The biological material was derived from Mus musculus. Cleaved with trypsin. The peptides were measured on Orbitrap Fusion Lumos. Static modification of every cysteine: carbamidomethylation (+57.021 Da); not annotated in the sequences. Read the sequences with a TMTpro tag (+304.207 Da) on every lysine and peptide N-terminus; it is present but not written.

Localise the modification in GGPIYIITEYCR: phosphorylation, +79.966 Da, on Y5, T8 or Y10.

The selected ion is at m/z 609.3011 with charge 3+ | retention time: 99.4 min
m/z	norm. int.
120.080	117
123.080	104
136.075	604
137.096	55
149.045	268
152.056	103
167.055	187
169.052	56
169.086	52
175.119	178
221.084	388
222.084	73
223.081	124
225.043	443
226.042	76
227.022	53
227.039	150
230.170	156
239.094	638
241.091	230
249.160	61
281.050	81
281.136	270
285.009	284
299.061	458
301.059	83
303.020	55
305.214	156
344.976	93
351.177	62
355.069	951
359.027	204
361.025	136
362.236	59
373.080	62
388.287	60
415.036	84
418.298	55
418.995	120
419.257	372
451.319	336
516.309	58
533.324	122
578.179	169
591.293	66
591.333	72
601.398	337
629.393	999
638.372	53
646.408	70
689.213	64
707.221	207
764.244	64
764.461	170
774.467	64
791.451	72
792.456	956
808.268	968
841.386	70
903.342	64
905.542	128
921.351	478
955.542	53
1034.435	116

Supporting ion data: y3 at 578.179 and y4 at 707.221. Fit: Y10, not T8. For b5 at 792.456, y5 at 808.268 and y6 at 921.351, Y10 gives a match and placement on Y5 gives none. The modification sits at Y10, so the peptide is GGPIYIITEY(ph)CR.

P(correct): 0.99
Fragment assignments: 136.075 = Y immonium | 175.119 = y1 | 305.214 = cleaved tag | 355.069 = int EY(ph)-18 | 362.236 = b1 | 373.080 = int EY(ph) | 419.257 = b2 | 516.309 = b3 | 578.179 = y3 | 601.398 = a4 | 629.393 = b4 | 689.213 = y4-18 | 707.221 = y4 | 764.461 = a5 | 792.456 = b5 | 808.268 = y5 | 903.342 = y6-18 | 905.542 = b6 | 921.351 = y6 | 1034.435 = y7